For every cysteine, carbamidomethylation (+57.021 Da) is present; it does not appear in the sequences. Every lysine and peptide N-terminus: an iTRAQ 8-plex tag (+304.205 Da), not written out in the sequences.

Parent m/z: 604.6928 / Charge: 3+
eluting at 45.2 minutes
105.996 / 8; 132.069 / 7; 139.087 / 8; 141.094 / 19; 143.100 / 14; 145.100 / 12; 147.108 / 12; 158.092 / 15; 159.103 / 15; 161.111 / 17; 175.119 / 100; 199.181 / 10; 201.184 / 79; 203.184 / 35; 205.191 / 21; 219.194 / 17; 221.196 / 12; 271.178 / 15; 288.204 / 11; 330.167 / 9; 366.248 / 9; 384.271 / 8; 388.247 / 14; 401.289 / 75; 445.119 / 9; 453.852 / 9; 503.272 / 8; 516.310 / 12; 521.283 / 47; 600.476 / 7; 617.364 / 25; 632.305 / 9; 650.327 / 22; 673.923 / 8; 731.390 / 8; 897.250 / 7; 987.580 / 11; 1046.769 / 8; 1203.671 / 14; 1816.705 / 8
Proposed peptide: TDELKTDLLR [0.99]
Chemical formula: C65[13C]14H138N20[15N]2O25 | Calculated mass: 1811.0614 Da | Error: -2.7 ppm
Explained peaks: 175.119 y1; 401.289 y3; 521.283 b2; 617.364 y5; 650.327 b3; 271.178 y2-NH3; 158.092 y1-NH3; 516.310 y4; 288.204 y2; 330.167 internal TDL; 503.272 b2-H2O

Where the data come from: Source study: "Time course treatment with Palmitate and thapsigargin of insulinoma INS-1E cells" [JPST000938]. The sample was taken from Rattus rattus. The sample: material: INS-1E insulinoma cells; strain: INS-1E. Cleaved with trypsin. MS instrument: LTQ Orbitrap Velos | fragmentation: HCD.